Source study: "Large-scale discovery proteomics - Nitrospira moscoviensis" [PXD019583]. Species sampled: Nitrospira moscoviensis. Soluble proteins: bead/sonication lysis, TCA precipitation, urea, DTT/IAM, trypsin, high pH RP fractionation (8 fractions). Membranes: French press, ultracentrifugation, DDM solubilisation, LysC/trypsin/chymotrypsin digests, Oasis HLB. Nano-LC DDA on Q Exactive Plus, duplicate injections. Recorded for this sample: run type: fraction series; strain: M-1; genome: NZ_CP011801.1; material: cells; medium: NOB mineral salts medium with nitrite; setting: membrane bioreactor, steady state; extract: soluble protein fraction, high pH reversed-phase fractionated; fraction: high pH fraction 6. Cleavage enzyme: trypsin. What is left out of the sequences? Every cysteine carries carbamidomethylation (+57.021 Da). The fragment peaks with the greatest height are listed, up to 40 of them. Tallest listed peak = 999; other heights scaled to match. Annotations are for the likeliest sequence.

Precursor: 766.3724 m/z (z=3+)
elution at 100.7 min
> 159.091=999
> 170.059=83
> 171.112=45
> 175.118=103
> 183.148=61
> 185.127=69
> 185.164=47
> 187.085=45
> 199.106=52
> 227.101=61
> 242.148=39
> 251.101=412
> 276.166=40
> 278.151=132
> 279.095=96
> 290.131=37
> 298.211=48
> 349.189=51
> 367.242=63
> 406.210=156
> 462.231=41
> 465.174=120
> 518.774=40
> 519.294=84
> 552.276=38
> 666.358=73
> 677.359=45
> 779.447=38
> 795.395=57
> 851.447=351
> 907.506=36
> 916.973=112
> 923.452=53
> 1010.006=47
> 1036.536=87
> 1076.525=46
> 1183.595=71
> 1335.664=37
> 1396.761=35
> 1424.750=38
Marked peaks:
mz,ion
159.091,imm(W)
171.112,int(LG)
185.127,int(AL)
199.106,int(PE-CO)
227.101,int(PE)
242.148,int(GAL)
251.101,a2
278.151,y2
279.095,b2
349.189,y3
367.242,int(PLR)
406.210,y4
465.174,b3
519.294,y5
666.358,y6
779.447,y7
851.447,y16²⁺
907.506,y9
916.973,y17²⁺
1010.006,y18²⁺
1335.664,y13
Candidates, best first:
1. DYWMPLRPESDGALFLGAMK [0.99]
Chemical formula: C105H157N25O29S2 | Cleavages seen: 11 of 19 | Protein's organism: Nitrospira moscoviensis | Precursor neutral mass: 2296.095 Da | Peptide ends: one end was not made by the enzyme